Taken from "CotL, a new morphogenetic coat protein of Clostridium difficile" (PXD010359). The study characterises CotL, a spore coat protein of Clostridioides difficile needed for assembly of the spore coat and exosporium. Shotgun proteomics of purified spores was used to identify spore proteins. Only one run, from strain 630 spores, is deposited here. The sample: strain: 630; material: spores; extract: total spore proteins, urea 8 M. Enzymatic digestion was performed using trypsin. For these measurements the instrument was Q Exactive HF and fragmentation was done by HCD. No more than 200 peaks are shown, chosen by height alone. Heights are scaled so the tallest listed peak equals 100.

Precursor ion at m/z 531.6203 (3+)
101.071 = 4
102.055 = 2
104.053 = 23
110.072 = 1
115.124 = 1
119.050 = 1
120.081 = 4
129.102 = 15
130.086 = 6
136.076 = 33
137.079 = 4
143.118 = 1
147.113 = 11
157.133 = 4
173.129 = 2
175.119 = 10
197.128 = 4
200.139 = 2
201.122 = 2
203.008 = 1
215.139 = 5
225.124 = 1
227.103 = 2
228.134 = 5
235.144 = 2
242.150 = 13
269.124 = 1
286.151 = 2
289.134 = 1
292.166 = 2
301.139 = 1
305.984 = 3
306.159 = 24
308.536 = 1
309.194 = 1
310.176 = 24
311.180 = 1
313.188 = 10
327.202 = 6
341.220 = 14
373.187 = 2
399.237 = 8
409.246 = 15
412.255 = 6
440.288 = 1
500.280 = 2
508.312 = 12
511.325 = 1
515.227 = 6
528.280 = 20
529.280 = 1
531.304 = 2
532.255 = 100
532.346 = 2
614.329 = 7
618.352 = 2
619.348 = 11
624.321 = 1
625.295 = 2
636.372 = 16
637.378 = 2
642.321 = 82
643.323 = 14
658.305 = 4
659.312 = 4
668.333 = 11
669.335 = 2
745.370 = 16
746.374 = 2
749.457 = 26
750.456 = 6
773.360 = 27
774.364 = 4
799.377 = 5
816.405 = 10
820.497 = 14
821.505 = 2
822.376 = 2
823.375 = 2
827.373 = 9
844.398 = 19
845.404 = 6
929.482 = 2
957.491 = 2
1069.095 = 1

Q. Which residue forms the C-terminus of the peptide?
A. K, lysine.

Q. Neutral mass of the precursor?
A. M = (m/z − 1.00728) × 3 = 1591.839 Da.

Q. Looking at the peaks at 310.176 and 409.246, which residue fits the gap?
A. That is a gap of 99.070, so it matches valine (V) (residue mass 99.068).

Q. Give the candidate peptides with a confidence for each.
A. RELENMAIQVVYK 99%

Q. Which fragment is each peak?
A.
642.321: b5
136.076: imm. Y
773.360: b6
749.457: y6
310.176: y2
104.053: imm. M
528.280: b4
844.398: b7
745.370: a6
636.372: y5
129.102: y1-H2O
409.246: y3
643.323: b5 M+1
341.220: int IQV
820.497: y7
242.150: int IQ
508.312: y4
619.348: y5-NH3
147.113: y1
816.405: a7
313.188: int AIQ
827.373: b7-NH3
399.237: b3
614.329: a5
327.202: int QVV
130.086: y1-NH3
412.255: int AIQV
845.404: b7 M+1
750.456: y6 M+1
228.134: int QV
774.364: b6 M+1
137.079: imm. Y M+1
101.071: imm. Q
102.055: imm. E
625.295: b5-NH3
292.166: y2-H2O
746.374: a6 M+1
286.151: b2
821.505: y7 M+1
637.378: y5 M+1
500.280: a4
957.491: b8
200.139: int QV-CO
440.288: int IQVV
311.180: y2 M+1
529.280: b4 M+1
269.124: b2-NH3

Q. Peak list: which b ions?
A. b2, b3, b4, b5, b6, b7 and b8.

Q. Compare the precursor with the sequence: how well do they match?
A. The m/z should be 531.6203 in theory, so the error is -0.1 ppm.

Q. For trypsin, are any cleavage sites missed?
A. Yes, 1; the enzyme did not cut after R1.

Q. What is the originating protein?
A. endopeptidase La (CD630_05640, Q189A7), residues 182 to 194.